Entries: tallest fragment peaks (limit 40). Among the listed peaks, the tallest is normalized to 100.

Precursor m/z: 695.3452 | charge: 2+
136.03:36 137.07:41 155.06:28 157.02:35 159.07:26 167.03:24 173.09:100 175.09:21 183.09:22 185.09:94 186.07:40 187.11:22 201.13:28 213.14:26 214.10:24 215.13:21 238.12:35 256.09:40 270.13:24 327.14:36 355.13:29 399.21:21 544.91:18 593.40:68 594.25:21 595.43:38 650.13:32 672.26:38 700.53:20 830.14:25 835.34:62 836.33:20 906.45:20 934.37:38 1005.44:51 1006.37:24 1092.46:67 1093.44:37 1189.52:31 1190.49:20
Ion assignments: [(136.03, "immonium Y"), (137.07, "y1-H2O"), (155.06, "y1"), (173.09, "a2"), (183.09, "b2-H2O"), (201.13, "b2"), (270.13, "y2 or a3"), (399.21, "y3"), (595.43, "y10 2+"), (672.26, "y5"), (835.34, "y6"), (836.33, "y6 iso1"), (934.37, "y7"), (1005.44, "y8"), (1006.37, "y8 iso1"), (1092.46, "y9"), (1093.44, "y9 iso1"), (1189.52, "y10"), (1190.49, "y10 iso1")]
What it could be:
  SLPSAVYC(cam)IEDK(+8) (0.99)
Formula: C54[13C]6H96N12[15N]2O21S
Calculated monoisotopic mass: 1388.6737 Da
Source protein: U4/U6.U5 tri-snRNP-associated protein 1 (SART1, O43290)

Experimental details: Origin (species): Homo sapiens. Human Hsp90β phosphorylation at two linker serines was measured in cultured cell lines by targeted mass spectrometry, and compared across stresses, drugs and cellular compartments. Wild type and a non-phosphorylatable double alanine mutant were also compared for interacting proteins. Data acquired on Orbitrap Fusion. Fragments were measured at unit resolution, so match them within 0.5 m/z.